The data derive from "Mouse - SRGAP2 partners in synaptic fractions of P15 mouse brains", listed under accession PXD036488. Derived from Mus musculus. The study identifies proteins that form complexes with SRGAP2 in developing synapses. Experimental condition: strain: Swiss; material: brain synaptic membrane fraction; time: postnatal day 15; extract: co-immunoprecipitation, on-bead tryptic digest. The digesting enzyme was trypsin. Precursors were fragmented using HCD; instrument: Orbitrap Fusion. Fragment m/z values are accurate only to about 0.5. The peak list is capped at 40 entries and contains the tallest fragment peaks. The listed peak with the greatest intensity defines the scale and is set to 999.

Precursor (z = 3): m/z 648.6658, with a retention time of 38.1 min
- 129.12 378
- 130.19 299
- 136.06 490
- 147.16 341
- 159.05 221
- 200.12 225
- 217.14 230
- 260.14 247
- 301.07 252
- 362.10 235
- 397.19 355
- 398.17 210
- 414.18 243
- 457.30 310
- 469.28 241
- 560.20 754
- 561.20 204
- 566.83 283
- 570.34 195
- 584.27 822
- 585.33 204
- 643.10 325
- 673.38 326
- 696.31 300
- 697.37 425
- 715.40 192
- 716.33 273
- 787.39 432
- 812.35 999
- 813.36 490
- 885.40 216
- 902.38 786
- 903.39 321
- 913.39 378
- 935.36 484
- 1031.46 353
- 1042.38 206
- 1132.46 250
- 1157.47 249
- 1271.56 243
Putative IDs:
  AQRIDLDTEDNIYHLK, probability 0.99
Modifications: none
Elemental formula: C84H134N24O29
Error: +0.4 ppm
Explained intensity: 77%
Cleavages seen: 13 of 15
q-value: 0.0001
Peak annotations: 129.12 -> y1-H2O, 136.06 -> imm(Y), 147.16 -> y1, 200.12 -> b2, 260.14 -> y2, 397.19 -> y3, 457.30 -> b8(2+), 469.28 -> b4, 560.20 -> y4, 561.20 -> y4+i, 566.83 -> y9(2+), 570.34 -> b10-H2O(2+), 584.27 -> b5, 585.33 -> b5+i, 673.38 -> y5, 697.37 -> b6, 787.39 -> y6, 812.35 -> b7, 813.36 -> b7+i, 885.40 -> y7-NH3, 902.38 -> y7, 903.39 -> y7+i, 913.39 -> b8, 1031.46 -> y8, 1042.38 -> b9, 1132.46 -> y9, 1157.47 -> b10, 1271.56 -> b11